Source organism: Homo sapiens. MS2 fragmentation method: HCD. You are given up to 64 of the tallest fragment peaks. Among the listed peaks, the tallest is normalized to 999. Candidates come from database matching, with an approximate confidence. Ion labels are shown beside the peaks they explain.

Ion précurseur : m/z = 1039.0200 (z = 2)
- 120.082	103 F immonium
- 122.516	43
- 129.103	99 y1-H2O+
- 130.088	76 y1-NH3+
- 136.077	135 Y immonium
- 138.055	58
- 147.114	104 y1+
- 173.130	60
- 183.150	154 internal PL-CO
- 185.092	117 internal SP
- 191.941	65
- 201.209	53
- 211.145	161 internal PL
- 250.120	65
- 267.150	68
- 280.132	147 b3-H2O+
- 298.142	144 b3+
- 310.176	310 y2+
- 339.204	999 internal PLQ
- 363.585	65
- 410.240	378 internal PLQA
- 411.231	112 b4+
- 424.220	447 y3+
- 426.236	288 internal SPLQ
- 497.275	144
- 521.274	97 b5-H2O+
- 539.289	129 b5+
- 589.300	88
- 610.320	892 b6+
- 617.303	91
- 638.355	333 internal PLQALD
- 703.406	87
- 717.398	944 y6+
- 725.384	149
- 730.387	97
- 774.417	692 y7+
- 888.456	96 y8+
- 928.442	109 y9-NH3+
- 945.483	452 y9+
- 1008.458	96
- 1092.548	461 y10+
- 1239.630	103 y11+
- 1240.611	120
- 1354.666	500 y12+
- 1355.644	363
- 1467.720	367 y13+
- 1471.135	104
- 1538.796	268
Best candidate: (ac)-ASPLQALDFFGNGPPVNYK (90%)
PTMs: acetylation on the N-terminus
Monoisotopic mass: 2076.0316 Da
Mass error: -3.0 ppm
Share of listed intensity explained: 81%
Taxon: Homo sapiens
Residues the ladder does not order: A1-P3, P14-V16